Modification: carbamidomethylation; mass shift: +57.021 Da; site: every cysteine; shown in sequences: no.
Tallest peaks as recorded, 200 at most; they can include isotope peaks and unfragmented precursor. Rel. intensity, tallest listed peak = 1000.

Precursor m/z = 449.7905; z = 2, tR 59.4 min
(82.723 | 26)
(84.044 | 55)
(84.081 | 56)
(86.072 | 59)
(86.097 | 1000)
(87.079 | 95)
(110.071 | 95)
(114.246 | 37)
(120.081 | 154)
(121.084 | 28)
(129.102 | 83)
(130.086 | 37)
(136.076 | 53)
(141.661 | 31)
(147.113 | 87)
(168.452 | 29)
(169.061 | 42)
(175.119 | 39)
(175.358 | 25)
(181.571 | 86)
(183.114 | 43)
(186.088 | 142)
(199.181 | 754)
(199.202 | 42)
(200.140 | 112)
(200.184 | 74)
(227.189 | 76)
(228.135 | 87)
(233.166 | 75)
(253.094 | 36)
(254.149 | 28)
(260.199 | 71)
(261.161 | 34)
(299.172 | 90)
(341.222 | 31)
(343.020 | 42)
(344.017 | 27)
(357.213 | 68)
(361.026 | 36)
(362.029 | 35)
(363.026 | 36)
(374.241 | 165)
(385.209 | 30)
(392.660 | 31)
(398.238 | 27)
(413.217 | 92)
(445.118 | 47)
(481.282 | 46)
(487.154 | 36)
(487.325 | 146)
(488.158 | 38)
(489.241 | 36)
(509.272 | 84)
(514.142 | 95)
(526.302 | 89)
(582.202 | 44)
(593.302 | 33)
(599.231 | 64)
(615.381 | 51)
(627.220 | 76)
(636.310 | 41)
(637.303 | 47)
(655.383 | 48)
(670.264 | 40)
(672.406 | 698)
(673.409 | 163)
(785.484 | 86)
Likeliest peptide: LIGQLNLK
ID confidence: 99%
Alternatives: n/a
Chemical formula: C41H75N11O11
Error: +1.9 ppm
Intensity explained: 65%
Backbone bonds with an ion: 7 of 7
Measured neutral mass: 897.566 Da
Assigned peaks:
84.04 Q-NH3 immonium
84.08 K-NH3 immonium
86.10 L/I immonium
129.10 y1-H2O
130.09 y1-NH3
147.11 y1
186.09 internal GQ
199.18 a2
200.14 internal LN-CO
200.18 a2 isotope
228.14 internal LN
260.20 y2
299.17 internal IGQ
357.21 y3-NH3
374.24 y3
413.22 internal GQLN
487.33 y4
615.38 y5
655.38 y6-NH3
672.41 y6
673.41 y6 isotope
785.48 y7

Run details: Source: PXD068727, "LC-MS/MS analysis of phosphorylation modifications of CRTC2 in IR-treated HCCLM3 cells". Sample: Homo sapiens. The study sought interaction partners and phosphorylation sites of CRTC2 after DNA damage. Sample details: strain: HCCLM3; material: cells; treatment: ionizing irradiation; extract: CRTC2 pull-down, tryptic digest. Proteins were cut into peptides with trypsin. Spectra from Orbitrap Eclipse, fragmentation method HCD.